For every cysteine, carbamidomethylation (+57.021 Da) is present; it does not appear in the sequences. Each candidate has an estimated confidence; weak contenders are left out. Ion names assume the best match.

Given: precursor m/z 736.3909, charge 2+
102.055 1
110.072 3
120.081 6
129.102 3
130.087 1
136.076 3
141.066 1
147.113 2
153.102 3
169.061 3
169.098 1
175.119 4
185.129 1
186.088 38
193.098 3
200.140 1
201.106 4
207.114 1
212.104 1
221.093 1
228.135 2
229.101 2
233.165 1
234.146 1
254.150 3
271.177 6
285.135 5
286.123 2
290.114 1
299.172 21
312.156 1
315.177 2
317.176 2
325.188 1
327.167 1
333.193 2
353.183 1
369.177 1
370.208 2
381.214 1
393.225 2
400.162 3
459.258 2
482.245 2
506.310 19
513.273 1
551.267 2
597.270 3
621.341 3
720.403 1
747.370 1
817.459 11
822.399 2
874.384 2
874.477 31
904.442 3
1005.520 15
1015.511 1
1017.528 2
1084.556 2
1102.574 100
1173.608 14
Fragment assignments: 175.119 y1 +R; 393.225 y3 +AF; 506.310 y4 +I; 621.341 y5 +D; 720.403 y6 +V; 817.459 y7 +P; 874.477 y8 +G; 1005.520 y9 +M; 1102.574 y10 +P; 1173.608 y11 +A; 186.088 b2 +AN; 299.172 b3 +I; 370.208 b4 +A; 1084.556 y10-H2O; 169.061 b2-NH3; 353.183 b4-NH3; 271.177 a3; 169.098 internal AP; 185.129 internal IA; 200.140 internal NI-CO; 201.106 internal PM-CO; 228.135 internal NI; 229.101 internal PM; 254.150 internal GPV; 286.123 internal PMG; 312.156 internal PVD; 369.177 internal GPVD; 482.245 internal PMGPV; 597.270 internal PMGPVD; 120.081 imm. F
Peptide candidates:
1. ANIAPMGPVDIAFR (confidence 0.99)
Formula: C66H106N18O18S
Error: +1.3 ppm
Explained intensity: 83%
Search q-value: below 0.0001
Precursor neutral mass: 1470.767 Da
Order not shown by the fragments: A1-N2, A12-F13

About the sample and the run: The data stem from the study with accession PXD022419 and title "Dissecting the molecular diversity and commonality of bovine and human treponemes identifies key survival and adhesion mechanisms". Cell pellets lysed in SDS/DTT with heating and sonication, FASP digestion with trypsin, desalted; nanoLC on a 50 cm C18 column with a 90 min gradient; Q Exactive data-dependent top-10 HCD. Sample details: organism: Treponema phagedenis; material: cell pellet. Digestion was done with trypsin. Acquisition was done on Q Exactive.